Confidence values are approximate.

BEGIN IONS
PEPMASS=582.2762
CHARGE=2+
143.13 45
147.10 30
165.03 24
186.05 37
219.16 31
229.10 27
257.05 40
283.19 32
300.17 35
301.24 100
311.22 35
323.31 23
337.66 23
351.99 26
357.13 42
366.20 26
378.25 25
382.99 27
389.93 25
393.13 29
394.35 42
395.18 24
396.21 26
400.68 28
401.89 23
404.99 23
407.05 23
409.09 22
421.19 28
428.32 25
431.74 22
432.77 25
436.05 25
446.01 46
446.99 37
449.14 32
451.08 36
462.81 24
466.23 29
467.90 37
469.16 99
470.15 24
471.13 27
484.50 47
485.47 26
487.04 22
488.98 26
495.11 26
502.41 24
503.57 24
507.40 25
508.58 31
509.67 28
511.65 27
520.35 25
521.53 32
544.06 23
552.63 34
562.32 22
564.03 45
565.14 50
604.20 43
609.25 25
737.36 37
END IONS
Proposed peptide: AAGGAVST(ph)PAPGK (65%) or AAGGAVS(ph)TPAPGK (35%)
Too few site-determining ions to place the modification firmly.
Protein's organism: Mus musculus
Labelled peaks for the first candidate:
b2 143.13
y1 147.10
a4 229.10
b4 257.05
y3-H2O 283.19
y3 301.24
y5 469.16
y5 iso1 470.15
y7 737.36

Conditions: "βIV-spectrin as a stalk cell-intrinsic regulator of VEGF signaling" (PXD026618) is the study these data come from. The sample under study is from Mus musculus. Experimental condition: material: endothelial cells; extract: phosphopeptide enrichment, Fe-NTA. Spectra from Orbitrap Fusion Lumos. The fragment scans are low resolution (about ±0.5 m/z).